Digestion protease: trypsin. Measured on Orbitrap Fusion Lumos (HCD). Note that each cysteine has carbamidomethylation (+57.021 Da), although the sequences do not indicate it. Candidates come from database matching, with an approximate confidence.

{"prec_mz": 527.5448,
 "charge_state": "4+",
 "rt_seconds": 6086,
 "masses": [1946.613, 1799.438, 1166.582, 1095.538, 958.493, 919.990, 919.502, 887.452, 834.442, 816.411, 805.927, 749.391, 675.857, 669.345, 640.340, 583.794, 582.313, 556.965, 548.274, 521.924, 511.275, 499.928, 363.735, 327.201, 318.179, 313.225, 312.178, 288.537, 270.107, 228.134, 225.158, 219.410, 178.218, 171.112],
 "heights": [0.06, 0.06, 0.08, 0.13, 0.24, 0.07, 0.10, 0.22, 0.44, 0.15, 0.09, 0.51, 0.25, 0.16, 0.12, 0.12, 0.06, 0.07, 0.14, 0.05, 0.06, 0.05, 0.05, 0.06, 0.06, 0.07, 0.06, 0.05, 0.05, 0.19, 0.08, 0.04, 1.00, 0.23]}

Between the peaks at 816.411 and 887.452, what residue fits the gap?
The distance between the peaks is 71.041, which fits the residue mass of alanine (A), 71.037.

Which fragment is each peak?
312.178 = y2 +HR, 511.275 = y4 +AQ, 582.313 = y5 +A, 669.345 = y6 +S, 816.411 = y7 +F, 887.452 = y8 +A, 958.493 = y9 +A, 1095.538 = y10 +H, 548.274 = y10^2, 1166.582 = y11 +A, 583.794 = y11^2, 640.340 = y12^2 +L, 675.857 = y13^2 +A, 749.391 = y14^2 +F, 499.928 = y14^3, 805.927 = y15^2 +L, 834.442 = y16^2 +G, 919.502 = y18^2 +GI, 171.112 = b2 +GL, 327.201 = b4 +VG, 228.134 = int(GIG), 318.179 = int(GLF)

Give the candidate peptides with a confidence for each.
GLVGIGLFALAHAAFSAAQHR
Estimated probability: 0.99

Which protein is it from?
ER membrane protein complex subunit 5 (MMGT1, Q8N4V1), residues 8 to 28.

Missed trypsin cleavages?
None.

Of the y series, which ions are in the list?
y2, y4, y5, y6, y7, y8, y9, y10, y11, y12, y13, y14, y15, y16 and y18.

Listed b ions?
b2 and b4.